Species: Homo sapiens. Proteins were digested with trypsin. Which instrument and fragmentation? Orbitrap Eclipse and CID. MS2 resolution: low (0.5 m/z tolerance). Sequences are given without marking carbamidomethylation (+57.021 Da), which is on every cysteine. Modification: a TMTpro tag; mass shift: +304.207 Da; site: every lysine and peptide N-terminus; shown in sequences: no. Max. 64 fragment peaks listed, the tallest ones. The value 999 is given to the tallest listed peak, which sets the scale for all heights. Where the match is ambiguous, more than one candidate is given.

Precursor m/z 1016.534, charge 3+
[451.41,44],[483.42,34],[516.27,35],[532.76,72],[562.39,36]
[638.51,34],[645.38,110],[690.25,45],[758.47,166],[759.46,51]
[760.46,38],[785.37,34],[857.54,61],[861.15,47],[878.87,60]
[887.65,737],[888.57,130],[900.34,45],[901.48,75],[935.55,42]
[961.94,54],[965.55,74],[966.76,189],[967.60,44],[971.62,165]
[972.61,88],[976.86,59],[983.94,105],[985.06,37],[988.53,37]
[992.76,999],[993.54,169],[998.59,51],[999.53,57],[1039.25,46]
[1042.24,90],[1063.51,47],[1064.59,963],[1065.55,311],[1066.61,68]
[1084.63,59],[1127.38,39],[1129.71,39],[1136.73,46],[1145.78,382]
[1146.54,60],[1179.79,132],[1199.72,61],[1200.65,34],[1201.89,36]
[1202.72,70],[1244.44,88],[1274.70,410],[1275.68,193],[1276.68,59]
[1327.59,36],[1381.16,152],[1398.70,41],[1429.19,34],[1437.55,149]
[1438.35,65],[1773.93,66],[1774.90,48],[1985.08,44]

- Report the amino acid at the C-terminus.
  R, arginine.

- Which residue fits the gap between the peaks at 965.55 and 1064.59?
  The interval measures 99.04 and matches valine (V), residue mass 99.07.

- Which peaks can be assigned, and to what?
  516.27 y4, 645.38 y5, 758.47 y6, 857.54 y7, 971.62 y8, 1084.63 y9, 1199.72 y10, 1398.70 y12, 1773.93 y15, 887.65 y15^2+, 992.76 y17^2+, 1042.24 y18^2+, 562.39 b3, 965.55 b7, 1064.59 b8, 1274.70 b10, 861.15 b14^2+, 1039.25 b17^2+, 1145.78 b19^2+, 1381.16 b23^2+, 1437.55 b24^2+, 1136.73 b19-H2O^2+, 983.94 y17-NH3^2+ or y17-H2O^2+, 759.46 y6 isotope, 972.61 y8 isotope, 1065.55 b8 isotope, 1200.65 y10 isotope, 1275.68 b10 isotope, 1774.90 y15 isotope

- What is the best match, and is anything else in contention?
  {"GSLSSNDVPLPDYAQDLNVIEEVIR": "99%"}

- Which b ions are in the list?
  b3, b7, b8, b10, b14, b17, b19, b23 and b24.

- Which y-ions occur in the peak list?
  y4, y5, y6, y7, y8, y9, y10, y12, y15, y17 and y18.

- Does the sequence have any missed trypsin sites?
  Missed cleavages: none.

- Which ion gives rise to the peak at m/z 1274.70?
  Identity of m/z 1274.70: b10 - the first 10 residues (GSLSSNDVPL), charge 1+.